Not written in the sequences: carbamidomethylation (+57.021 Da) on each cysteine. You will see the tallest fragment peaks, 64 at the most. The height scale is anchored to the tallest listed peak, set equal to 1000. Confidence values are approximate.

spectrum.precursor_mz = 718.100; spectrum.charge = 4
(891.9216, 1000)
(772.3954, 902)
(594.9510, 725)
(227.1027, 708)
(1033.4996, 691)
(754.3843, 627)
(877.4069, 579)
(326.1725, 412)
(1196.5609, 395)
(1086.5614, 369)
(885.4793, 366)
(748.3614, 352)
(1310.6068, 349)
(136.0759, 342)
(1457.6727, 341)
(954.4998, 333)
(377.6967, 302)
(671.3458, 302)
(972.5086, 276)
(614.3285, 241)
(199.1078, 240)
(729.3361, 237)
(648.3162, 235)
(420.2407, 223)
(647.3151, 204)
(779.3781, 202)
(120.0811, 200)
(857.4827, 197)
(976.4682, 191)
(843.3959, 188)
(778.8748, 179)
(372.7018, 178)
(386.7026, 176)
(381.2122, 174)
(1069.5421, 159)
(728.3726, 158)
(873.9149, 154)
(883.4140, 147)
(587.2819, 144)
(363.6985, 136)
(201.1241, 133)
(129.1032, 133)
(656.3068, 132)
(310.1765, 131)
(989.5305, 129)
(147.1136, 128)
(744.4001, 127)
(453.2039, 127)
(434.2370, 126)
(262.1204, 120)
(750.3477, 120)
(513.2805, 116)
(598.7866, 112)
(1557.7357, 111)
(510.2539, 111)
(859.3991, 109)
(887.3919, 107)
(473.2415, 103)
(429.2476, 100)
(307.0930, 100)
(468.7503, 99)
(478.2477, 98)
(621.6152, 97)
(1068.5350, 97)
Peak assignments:
y(1)+ +K: 147.11
y(2)+ +Y: 310.18
y(3)+ +A: 381.21
y(4)+ +E: 510.25
y(5)+ +H: 647.32
y(6)+ +T: 748.36
y(7)+ +E: 877.41
y(8)+ +V: 976.47
y(9)+ +G: 1033.50
y(10)+ +Y: 1196.56
y(10)++: 598.79
y(11)+ +N: 1310.61
y(12)+ +F: 1457.67
y(12)++: 729.34
y(13)++ +V: 778.87
y(14)++ +E: 843.40
y(15)++ +P: 891.92
y(15)+++: 594.95
y(1)-H2O+: 129.10
y(7)-H2O+: 859.40
y(15)-NH3++: 883.41
b(9)-H2O++: 478.25
b(12)-H2O++: 648.32
int(PE-CO): 199.11
int(LS): 201.12
int(PE): 227.10
int(FN): 262.12
int(PEV): 326.17
int(PEVF): 473.24
int(PEVFN): 587.28
int(PEVFNY): 750.35
F immonium: 120.08
Y immonium: 136.08
y(13)++ M+1: 779.38
Call: (+42.01)-DKDITGTLSNPEVFNYGVETHEAYK - high
PTMs: acetylation on the N-terminus | Monoisotopic mass: 2868.3454 Da | Explained intensity: 59% | Bonds covered: 15 of 24 | Species: Homo sapiens | Order not shown by the fragments: D1-N10

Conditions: The sample material stems from Homo sapiens. MS/MS fragmentation: HCD.